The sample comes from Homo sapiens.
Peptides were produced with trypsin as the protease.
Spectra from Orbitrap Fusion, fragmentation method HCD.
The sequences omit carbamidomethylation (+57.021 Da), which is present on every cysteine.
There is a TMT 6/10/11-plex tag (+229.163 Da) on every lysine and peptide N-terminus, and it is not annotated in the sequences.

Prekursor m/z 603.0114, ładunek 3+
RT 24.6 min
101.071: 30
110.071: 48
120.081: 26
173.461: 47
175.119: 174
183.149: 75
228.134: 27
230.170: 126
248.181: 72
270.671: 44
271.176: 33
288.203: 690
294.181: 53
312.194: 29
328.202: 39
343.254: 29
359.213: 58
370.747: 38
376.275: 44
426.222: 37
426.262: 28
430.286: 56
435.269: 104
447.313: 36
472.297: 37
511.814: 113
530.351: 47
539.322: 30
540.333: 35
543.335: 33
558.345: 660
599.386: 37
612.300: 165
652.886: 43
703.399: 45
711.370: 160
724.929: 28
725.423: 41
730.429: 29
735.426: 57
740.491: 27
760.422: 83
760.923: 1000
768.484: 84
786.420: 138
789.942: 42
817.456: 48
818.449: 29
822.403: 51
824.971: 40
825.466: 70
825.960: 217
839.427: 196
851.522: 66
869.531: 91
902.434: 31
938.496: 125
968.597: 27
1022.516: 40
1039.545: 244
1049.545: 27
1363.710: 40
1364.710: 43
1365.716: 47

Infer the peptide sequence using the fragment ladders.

Precursor m/z 603.0114 at 3+ works out to 1806.012 Da neutral mass.

y ions in order from the C-terminus, measured from water plus a proton (19.018):
y1 175.119: +156.101 = R
y3 426.222: +251.103 = possibly H + N
y4 612.300: +186.078 = W
y5 711.370: +99.070 = V
y6 839.427: +128.057 = Q
y7 938.496: +99.069 = V
y8 1039.545: +101.049 = T
Remainder from the last y ion to MH+: 767.47 = a gap that this step does not resolve

b ions, from the N-terminus, starting at a proton (1.007):
b1 343.254: +342.247 = L/I with the terminal +229.16
b2 430.286: +87.032 = S
b3 558.345: +128.059 = Q
b5 768.484: +210.139 = possibly L/I + P
b6 869.531: +101.047 = T
b7 968.597: +99.066 = V

Combined: LSQ<210.139>TVQVW<251.103>R. These steps give only the mass of each gap. L stands for leucine or isoleucine, which have the same mass.

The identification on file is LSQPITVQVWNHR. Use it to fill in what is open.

Gap 210.139 -> PI (210.137)
Gap 251.103 -> NH (251.102)
Peptide mass: 1806.010 Da (calculated).

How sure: 99%
Fragment matches: 101.071 = immonium Q | 110.071 = immonium H | 175.119 = y1 | 230.170 = cleaved tag | 294.181 = int. PIT-H2O | 312.194 = int. PIT | 343.254 = b1 | 426.222 = y3 | 430.286 = b2 | 530.351 = a3 | 539.322 = int. PITVQ | 540.333 = b3-H2O | 558.345 = b3 | 612.300 = y4 | 711.370 = y5 | 740.491 = a5 | 768.484 = b5 | 822.403 = y6-NH3 | 839.427 = y6 | 851.522 = b6-H2O | 869.531 = b6 | 938.496 = y7 | 968.597 = b7 | 1022.516 = y8-NH3 | 1039.545 = y8